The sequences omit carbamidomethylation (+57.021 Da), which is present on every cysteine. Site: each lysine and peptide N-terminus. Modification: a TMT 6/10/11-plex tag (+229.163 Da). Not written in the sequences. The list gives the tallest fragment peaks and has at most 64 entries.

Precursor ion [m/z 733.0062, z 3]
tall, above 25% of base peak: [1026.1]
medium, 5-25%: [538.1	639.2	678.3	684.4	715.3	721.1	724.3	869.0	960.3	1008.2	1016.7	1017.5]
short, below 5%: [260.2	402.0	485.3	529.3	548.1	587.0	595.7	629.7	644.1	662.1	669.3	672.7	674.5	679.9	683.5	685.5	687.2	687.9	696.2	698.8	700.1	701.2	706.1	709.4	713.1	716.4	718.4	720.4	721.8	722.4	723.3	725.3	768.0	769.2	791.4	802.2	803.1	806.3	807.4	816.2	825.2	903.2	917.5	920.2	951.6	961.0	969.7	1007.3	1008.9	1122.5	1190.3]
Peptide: ALASETN[Deamidated]GTDSNGSNSSNIQ, fairly high
Formula: C83[13C]4H142N25[15N]O40; Calculated mass: 2195.9981 Da; Precursor mass error: -0.6 ppm; Bond coverage: 9 of 19; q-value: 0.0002; Source protein: Protein phosphatase 3 catalytic subunit alpha (Ppp3ca, P63328); Residues: 502-521; Precursor neutral mass: 2195.997 Da
Explained peaks:
m/z 260.2: y2
m/z 548.1: y5
m/z 806.3: y8
m/z 1007.3: y10
m/z 1122.5: y11
m/z 485.3: b3
m/z 917.5: b7
m/z 869.0: b16²⁺
m/z 1026.1: b19²⁺

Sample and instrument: The sample derives from Mus musculus. Protease for the digest: trypsin. The data were collected using CID fragmentation. Fragment masses are of low resolution, good to about 0.5 m/z.